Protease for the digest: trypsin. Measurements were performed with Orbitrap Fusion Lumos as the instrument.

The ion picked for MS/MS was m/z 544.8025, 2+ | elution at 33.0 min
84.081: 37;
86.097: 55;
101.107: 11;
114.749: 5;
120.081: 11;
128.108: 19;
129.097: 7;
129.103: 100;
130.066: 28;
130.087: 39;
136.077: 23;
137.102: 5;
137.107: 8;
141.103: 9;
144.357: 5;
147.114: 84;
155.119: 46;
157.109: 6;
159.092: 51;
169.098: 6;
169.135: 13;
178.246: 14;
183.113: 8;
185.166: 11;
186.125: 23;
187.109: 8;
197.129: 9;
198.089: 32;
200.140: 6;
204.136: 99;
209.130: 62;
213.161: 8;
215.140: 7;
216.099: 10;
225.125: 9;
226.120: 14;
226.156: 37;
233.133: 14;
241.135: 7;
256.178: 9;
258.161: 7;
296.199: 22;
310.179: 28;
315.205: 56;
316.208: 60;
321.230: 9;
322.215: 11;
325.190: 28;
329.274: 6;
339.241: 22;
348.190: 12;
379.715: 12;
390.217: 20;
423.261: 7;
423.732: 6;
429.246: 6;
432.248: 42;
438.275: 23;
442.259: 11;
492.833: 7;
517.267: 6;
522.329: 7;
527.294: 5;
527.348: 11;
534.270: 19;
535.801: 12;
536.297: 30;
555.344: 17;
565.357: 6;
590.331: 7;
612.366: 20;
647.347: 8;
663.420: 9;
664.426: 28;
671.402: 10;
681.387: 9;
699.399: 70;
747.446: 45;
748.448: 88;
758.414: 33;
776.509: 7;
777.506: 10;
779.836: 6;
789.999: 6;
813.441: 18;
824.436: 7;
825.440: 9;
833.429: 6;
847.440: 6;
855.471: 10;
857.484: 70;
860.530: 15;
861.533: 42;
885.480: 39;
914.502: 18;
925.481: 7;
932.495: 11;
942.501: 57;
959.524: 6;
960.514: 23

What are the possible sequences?
RVWLGSWGK (99%)

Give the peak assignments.
84.08: imm(K-NH3); 86.10: imm(L/I); 101.11: imm(K); 129.10: y1-H2O; 130.09: y1-NH3; 147.11: y1; 159.09: imm(W); 186.13: y2-H2O; 187.11: y2-NH3; 204.14: y2; 256.18: b2; 390.22: y3; 442.26: b3; 527.35: a4; 534.27: y5; 535.80: precursor-H2O²⁺; 536.30: precursor-NH3²⁺; 555.34: b4; 612.37: b5; 671.40: a6; 681.39: b6-H2O; 699.40: b6; 833.43: y7; 857.48: a7; 885.48: b7; 914.50: y8-H2O; 925.48: b8-NH3; 942.50: b8

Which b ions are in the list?
b2, b3, b4, b5, b6, b7 and b8.

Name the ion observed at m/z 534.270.
m/z 534.270 represents y5, namely the last 5 residues (GSWGK), charge 1+.